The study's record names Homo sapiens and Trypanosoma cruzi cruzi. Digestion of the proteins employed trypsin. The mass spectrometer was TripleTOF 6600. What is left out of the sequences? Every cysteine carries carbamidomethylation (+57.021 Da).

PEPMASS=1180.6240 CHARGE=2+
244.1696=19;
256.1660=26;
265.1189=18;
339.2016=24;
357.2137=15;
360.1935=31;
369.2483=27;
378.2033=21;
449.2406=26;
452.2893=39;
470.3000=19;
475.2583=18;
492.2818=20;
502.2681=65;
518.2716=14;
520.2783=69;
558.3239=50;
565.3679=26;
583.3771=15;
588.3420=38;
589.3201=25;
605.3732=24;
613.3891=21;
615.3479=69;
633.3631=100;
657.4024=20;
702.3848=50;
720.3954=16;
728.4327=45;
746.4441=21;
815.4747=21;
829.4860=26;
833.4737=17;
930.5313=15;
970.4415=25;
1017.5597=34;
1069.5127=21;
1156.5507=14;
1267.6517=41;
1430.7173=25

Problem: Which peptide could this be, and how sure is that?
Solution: YTIAALLSPYSYSTTAVVTNPK
Confidence: 99%

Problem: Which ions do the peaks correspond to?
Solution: 244.1696 y2; 256.1660 int(IAA); 265.1189 b2; 357.2137 int(TIAA); 360.1935 b3-H2O; 369.2483 int(IAAL); 378.2033 b3; 449.2406 b4; 492.2818 a5; 502.2681 b5-H2O; 520.2783 b5; 558.3239 y5; 615.3479 b6-H2O; 633.3631 b6; 657.4024 y6; 728.4327 y7; 746.4441 b7; 815.4747 b8-H2O; 829.4860 y8; 833.4737 b8; 930.5313 b9; 1017.5597 y10; 1267.6517 y12; 1430.7173 b13

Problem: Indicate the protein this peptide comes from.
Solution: Transthyretin (TTR, P02766, Homo sapiens), residues 125 to 146.

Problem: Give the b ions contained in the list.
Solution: b2, b3, b4, b5, b6, b7, b8, b9 and b13.

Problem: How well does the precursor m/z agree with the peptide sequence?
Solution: The calculated m/z equals 1180.6228; accordingly, the error equals +1.0 ppm.